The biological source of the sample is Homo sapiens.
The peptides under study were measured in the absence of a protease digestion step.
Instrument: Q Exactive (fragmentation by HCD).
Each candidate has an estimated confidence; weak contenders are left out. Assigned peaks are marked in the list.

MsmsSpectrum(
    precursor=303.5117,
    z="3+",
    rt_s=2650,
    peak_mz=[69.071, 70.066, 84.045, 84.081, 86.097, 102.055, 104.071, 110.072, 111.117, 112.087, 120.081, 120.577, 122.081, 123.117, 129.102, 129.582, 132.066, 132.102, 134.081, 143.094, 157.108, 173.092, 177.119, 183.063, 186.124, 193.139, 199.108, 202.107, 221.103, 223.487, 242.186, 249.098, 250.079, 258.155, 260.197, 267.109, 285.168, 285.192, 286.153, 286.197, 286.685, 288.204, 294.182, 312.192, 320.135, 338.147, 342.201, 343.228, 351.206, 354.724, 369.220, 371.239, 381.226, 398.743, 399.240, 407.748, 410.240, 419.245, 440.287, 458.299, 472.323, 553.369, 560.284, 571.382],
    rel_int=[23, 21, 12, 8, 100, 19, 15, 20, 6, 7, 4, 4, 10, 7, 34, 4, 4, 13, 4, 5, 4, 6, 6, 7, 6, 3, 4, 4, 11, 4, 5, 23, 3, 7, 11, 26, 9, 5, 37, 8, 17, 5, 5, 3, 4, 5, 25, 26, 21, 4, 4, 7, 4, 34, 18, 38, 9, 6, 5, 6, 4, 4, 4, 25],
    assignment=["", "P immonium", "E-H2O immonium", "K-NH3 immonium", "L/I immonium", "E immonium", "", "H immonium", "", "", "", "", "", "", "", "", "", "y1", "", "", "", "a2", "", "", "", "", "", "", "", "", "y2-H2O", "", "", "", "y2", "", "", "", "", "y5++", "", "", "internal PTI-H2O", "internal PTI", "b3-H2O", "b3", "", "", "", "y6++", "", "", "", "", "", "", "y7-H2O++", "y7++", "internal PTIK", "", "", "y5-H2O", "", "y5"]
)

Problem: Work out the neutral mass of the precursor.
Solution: Neutral mass: 907.513 Da; formula: (m/z − 1.00728) × 3.

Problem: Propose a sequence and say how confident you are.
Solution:
1. AEHPTIKI (secure, 99%)

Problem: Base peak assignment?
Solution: For m/z 86.097, the assignment is L/I immonium: the immonium ion of leucine or isoleucine.

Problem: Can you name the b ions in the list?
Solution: b3.